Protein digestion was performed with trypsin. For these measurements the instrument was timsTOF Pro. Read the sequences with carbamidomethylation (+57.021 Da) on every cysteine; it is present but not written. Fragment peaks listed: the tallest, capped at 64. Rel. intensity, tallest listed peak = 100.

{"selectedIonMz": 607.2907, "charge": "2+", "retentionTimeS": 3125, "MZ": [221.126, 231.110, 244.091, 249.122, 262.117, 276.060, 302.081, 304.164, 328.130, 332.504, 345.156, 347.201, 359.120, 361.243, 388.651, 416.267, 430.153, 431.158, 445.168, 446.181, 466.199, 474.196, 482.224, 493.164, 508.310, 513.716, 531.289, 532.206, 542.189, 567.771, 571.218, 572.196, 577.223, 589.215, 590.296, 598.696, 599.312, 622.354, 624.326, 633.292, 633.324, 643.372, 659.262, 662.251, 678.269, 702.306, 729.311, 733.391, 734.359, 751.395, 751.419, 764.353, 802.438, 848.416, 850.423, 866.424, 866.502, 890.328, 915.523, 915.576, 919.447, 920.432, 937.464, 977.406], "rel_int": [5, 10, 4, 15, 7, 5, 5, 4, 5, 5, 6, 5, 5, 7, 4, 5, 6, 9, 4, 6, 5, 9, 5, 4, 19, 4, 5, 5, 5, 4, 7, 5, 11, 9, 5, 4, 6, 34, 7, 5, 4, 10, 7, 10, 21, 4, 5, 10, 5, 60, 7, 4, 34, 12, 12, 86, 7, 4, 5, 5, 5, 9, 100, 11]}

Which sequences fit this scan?
EFADENFTLK - confident, 99%

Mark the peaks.
internal EN 244.091
a2 249.122
internal NF 262.117
internal DEN 359.120
y3 361.243
internal ADEN 430.153
b4-H2O 445.168
y4 508.310
y5 622.354
y6-H2O 733.391
y6 751.395
y7-H2O 848.416
y7 866.424
y8-H2O 919.447
y8-NH3 920.432
y8 937.464